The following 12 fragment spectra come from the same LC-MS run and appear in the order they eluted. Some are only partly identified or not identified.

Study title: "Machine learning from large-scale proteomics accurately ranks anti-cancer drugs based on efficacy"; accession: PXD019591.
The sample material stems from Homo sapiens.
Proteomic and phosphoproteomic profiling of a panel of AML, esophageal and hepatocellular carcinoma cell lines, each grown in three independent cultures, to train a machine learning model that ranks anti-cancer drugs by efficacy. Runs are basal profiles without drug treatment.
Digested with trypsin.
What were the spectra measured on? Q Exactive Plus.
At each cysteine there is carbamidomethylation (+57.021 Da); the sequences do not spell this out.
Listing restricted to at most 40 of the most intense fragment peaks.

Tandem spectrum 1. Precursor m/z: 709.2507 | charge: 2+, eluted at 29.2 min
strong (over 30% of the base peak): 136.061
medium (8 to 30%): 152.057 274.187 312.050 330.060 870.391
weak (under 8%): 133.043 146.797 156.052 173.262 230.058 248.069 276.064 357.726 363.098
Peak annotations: 274.19 y2; 276.06 b2; 363.10 b3; 870.39 y8-H3PO4; 133.04 a1; 248.07 a2
Matches:
1. CDSSPDS(ph)AEDVR [likely, 75%]
2. CDSS(ph)PDSAEDVR [long shot, 10%]
Positional isomers that this scan does not fully resolve.

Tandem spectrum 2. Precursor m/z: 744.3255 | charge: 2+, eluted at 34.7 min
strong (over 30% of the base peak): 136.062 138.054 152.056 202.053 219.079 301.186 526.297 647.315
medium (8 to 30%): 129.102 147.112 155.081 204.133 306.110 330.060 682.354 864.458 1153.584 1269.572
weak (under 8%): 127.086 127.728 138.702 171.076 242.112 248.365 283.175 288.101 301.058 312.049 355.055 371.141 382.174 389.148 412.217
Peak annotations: 147.11 y1; 204.13 y2; 301.19 y3; 526.30 y5; 1269.57 y12; 219.08 b2; 306.11 b3; 129.10 y1-H2O; 283.18 y3-H2O; 412.22 y4-NH3; 682.35 y7-H3PO4; 155.08 b2-CH4SO; 242.11 b3-CH4SO; 288.10 b3-H2O; 389.15 b4-H2O
Matches:
1. AM(ox)STTSISS(ph)PQPGK [toss-up, 60%]
2. AM(ox)STTSIS(ph)SPQPGK [long shot, 30%]
Positional isomers that this scan does not fully resolve.
Protein match: Drebrin-like protein (DBNL, Q9UJU6)

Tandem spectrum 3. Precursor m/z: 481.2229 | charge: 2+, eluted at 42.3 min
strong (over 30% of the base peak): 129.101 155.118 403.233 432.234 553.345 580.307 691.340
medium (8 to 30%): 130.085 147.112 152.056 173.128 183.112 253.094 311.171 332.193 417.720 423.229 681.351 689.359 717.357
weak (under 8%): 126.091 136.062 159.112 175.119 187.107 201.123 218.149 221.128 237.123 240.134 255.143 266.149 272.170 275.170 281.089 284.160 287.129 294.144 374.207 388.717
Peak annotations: 147.11 y1; 218.15 y2; 275.17 y3; 332.19 y4; 580.31 y6; 681.35 y7; 281.09 b2; 129.10 y1-H2O; 130.09 y1-NH3; 201.12 y2-NH3; 388.72 y8-H2O 2+; 183.11 b2-H3PO4; 284.16 b3-H3PO4; 717.36 b8-H3PO4; 253.09 a2; 432.23 precursor-H3PO4 2+
Matches:
1. S(ph)LTFTGGAK [near certain, 98%]
PTMs: phosphorylation on S1 | Formula: C39H65N10O16P | Calculated mass: 960.4318 Da | Explained intensity: 52% | Protein match: Ras association domain-containing protein 8 (RASSF8, Q8NHQ8) | Order not shown by the fragments: S1-L2, F4-T5

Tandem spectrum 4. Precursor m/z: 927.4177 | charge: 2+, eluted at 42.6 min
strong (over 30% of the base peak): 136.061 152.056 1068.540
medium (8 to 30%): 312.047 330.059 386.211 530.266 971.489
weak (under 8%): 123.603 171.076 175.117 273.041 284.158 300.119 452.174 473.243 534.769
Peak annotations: 175.12 y1; 386.21 y3; 473.24 y4; 530.27 y5; 971.49 y10; 1068.54 y11; 534.77 y11 2+; 171.08 b2-H2O; 300.12 b3-H2O
Matches:
1. TSETSIS(ph)PPGSSIGSPNR [toss-up, 50%]
2. TS(ph)ETSISPPGSSIGSPNR [long shot, 20%]
3. TSETS(ph)ISPPGSSIGSPNR [long shot, 10%]
4. T(ph)SETSISPPGSSIGSPNR [long shot, 10%]
Positional isomers that this scan does not fully resolve.
Protein match: Actin-binding LIM protein 3 (ABLIM3, O94929)

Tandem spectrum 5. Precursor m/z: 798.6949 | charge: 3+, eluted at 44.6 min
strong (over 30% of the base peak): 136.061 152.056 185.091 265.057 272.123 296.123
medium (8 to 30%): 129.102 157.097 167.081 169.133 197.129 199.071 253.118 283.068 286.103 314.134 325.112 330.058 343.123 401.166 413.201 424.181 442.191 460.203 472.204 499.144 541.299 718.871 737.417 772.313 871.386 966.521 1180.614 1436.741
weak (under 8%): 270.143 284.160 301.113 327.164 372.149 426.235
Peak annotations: 283.07 y2; 499.14 y4; 157.10 b2; 272.12 b3; 460.20 b5; 185.09 y2-H3PO4; 265.06 y2-H2O; 314.13 y3-H3PO4; 401.17 y4-H3PO4; 472.20 y5-H3PO4; 772.31 y8-H3PO4; 871.39 y9-H3PO4; 442.19 b5-H2O; 129.10 a2; 169.13 internal PV-CO; 197.13 internal PV; 284.16 internal PVS; 301.11 internal DAN; 372.15 internal DANA; 413.20 internal PVSE; 426.24 internal PVSAA; 541.30 internal PVSEK
Matches:
1. VGDSTPVSEKPVSAAVDANASES(ph)P [very likely, 90%]
PTMs: phosphorylation on S23 | Formula: C96H157N26O43P | Calculated mass: 2393.0635 Da | Explained intensity: 54% | Protein match: Golgi reassembly-stacking protein 2 (GORASP2, Q9H8Y8) | Order not shown by the fragments: V1-G2, S4-T5, P6-A20, S21-E22, S23-P24

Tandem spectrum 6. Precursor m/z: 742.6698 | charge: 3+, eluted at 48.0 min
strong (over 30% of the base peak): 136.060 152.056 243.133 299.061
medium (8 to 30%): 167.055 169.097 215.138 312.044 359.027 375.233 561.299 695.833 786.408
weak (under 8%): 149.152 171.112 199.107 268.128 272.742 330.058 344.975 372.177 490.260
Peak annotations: 375.23 y3; 490.26 y4; 561.30 y5; 786.41 y7; 243.13 b2; 372.18 b3; 695.83 y13-H3PO4 2+; 215.14 a2
Matches:
1. LEEPTPAPSTSYS(ph)PQADSLR [likely, 75%]
2. LEEPTPAPSTS(ph)YSPQADSLR [long shot, 10%]
Positional isomers that this scan does not fully resolve.

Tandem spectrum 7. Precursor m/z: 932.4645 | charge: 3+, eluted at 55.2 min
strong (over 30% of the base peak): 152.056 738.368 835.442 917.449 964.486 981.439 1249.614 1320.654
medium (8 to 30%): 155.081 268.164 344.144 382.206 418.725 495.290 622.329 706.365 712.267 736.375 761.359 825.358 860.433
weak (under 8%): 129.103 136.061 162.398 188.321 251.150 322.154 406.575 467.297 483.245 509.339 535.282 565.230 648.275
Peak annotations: 322.15 y2; 712.27 y5; 825.36 y6; 981.44 y8; 738.37 y13 2+; 251.15 b2; 622.33 b6; 736.38 b7; 835.44 b8; 964.49 b9; 1249.61 b12; 1320.65 b13; 648.28 y5-CH4SO; 761.36 y6-CH4SO; 860.43 y7-CH4SO; 917.45 y8-CH4SO; 706.37 y13-CH4SO 2+; 155.08 internal PG; 268.16 internal PGL; 344.14 internal EVD; 382.21 internal PGLN; 495.29 internal PGLNL
Matches:
1. HLGNTVNVEVDAAPGLNLGVIM(ox)NEM(ox)R [very likely, 90%]
PTMs: oxidation on M22 and oxidation on M25 | Formula: C117H195N35O40S2 | Calculated mass: 2794.3742 Da | Explained intensity: 82% | Protein match: Keratin, type I cytoskeletal 20 (KRT20, P35900) | Order not shown by the fragments: H1-L2, G3-V6, V10-A12, P14-L18, G19-V20, M22-E24, M25-R26

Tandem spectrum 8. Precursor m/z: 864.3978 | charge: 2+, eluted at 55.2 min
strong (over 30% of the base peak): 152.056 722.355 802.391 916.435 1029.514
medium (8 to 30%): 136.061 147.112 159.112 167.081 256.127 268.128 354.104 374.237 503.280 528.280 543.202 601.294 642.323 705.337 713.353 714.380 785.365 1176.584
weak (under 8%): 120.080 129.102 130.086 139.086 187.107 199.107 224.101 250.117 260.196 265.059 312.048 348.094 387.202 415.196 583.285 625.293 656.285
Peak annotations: 147.11 y1; 260.20 y2; 374.24 y3; 503.28 y4; 705.34 y6; 802.39 y7; 916.44 y8; 1029.51 y9; 1176.58 y10; 187.11 b2; 354.10 b3; 129.10 y1-H2O; 130.09 y1-NH3; 785.37 y7-NH3; 722.36 y13-H3PO4 2+; 256.13 b3-H3PO4; 601.29 b6-H3PO4; 714.38 b7-H3PO4; 159.11 a2; 199.11 internal PT; 265.06 internal S(ph)P; 543.20 internal PSDEN; 656.29 internal PSDENL; 120.08 immonium F
Matches:
1. SVS(ph)PTFLNPSDENLK [near certain, 99%]
PTMs: phosphorylation on S3 | Formula: C72H115N18O29P | Calculated mass: 1726.7815 Da | Explained intensity: 74% | Protein match: A-kinase anchor protein 11 (AKAP11, Q9UKA4) | Order not shown by the fragments: S1-V2, P4-T5, S10-D11

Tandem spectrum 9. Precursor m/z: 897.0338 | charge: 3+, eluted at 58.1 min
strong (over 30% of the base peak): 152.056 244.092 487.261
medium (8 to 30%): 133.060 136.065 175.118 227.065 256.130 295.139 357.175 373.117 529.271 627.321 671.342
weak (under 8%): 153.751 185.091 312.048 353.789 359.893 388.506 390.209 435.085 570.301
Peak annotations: 175.12 y1; 390.21 y4; 487.26 y5; 244.09 b2; 357.18 b3; 570.30 y6-H3PO4; 671.34 y7-H3PO4; 227.07 b2-NH3; 256.13 internal TPG; 373.12 internal PDC
Matches:
1. DQLPDCYSTTPGGTLY(ph)ATT(ph)PGGTR [long shot, 30%]
2. DQLPDCYSTT(ph)PGGTLYATT(ph)PGGTR [long shot, 25%]
3. DQLPDCYSTTPGGT(ph)LYATT(ph)PGGTR [long shot, 10%]
4. DQLPDCYS(ph)TTPGGTLYATT(ph)PGGTR [long shot, 5%]
Positional isomers that this scan does not fully resolve.

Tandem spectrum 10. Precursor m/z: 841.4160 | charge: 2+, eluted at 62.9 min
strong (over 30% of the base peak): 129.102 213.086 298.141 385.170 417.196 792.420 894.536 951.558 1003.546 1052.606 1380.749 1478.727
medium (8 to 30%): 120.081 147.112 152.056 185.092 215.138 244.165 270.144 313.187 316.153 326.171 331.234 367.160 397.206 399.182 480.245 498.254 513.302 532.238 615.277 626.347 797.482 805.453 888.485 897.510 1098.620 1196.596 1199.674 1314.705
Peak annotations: 147.11 y1; 331.23 y3; 797.48 y7; 894.54 y8; 951.56 y9; 1052.61 y10; 1199.67 y11; 1314.71 y12; 129.10 y1-H2O; 270.14 b3-H3PO4; 385.17 b4-H3PO4; 532.24 b5-H3PO4; 792.42 precursor-H3PO4 2+; 313.19 internal LQA; 120.08 immonium F
Matches:
1. S(ph)LSDFTGPPQLQALK [very likely, 90%]
2. SLS(ph)DFTGPPQLQALK [long shot, 10%]
Positional isomers that this scan does not fully resolve.
PTMs: phosphorylation on S1 | Formula: C72H117N18O26P | Calculated mass: 1680.8124 Da | Explained intensity: 43% | Protein match: Supervillin (SVIL, O95425) | Order not shown by the fragments: S1-S3, P9-Q12, A13-L14

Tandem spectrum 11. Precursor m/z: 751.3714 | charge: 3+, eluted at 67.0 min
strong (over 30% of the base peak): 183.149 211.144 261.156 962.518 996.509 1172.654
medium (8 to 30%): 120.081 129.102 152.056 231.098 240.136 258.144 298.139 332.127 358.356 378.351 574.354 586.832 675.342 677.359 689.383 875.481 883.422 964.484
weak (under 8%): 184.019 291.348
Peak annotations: 261.16 y2; 574.35 y5; 689.38 y6; 875.48 y8; 962.52 y9; 1172.65 y11; 586.83 y11 2+; 129.10 y1-H2O; 240.14 b3-H3PO4; 183.15 internal PL-CO; 211.14 internal PL
Matches:
1. VAS(ph)PGSTIDTAPLSSVDSLINK [long shot, 30%]
2. VASPGS(ph)TIDTAPLSSVDSLINK [long shot, 30%]
3. VASPGST(ph)IDTAPLSSVDSLINK [long shot, 20%]
4. VASPGSTIDT(ph)APLSSVDSLINK [long shot, 10%]
Positional isomers that this scan does not fully resolve.
Protein match: Cingulin (CGN, Q9P2M7)

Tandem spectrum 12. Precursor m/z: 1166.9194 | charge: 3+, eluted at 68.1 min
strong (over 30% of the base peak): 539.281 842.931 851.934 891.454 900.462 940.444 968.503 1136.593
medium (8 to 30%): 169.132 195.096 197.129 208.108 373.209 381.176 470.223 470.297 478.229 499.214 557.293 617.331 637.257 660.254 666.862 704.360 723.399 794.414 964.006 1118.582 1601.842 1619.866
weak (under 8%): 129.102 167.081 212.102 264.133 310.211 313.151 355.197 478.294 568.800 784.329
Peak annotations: 373.21 y3; 637.26 y5; 784.33 y6; 940.44 y17 2+; 470.30 b4; 968.50 b9; 1136.59 b11; 568.80 b11 2+; 617.33 b12 2+; 666.86 b13 2+; 723.40 b14 2+; 1619.87 b16; 129.10 y1-H2O; 355.20 y3-H2O; 539.28 y5-H3PO4; 794.41 y15-H3PO4 2+; 842.93 y16-H3PO4 2+; 891.45 y17-H3PO4 2+; 169.13 b3-H2O 2+; 1118.58 b11-H2O; 1601.84 b16-H2O; 197.13 internal PV; 212.10 internal PN; 310.21 internal PVL; 313.15 internal PNT; 381.18 internal PPAD; 470.22 internal PADVS; 478.23 internal PPPAD; 499.21 internal PNTGE
Matches:
1. KILDPNTGEPAPVLSSPPPADVSTFLAFPS(ph)PEK [very likely, 85%]
PTMs: phosphorylation on S30 | Formula: C157H245N36O52P | Calculated mass: 3497.7371 Da | Explained intensity: 77% | Protein match: Ran GTPase-activating protein 1 (RANGAP1, P46060) | Order not shown by the fragments: K1-D4, P5-E9, P10-A11, P17-A27, P29-S30, P31-K33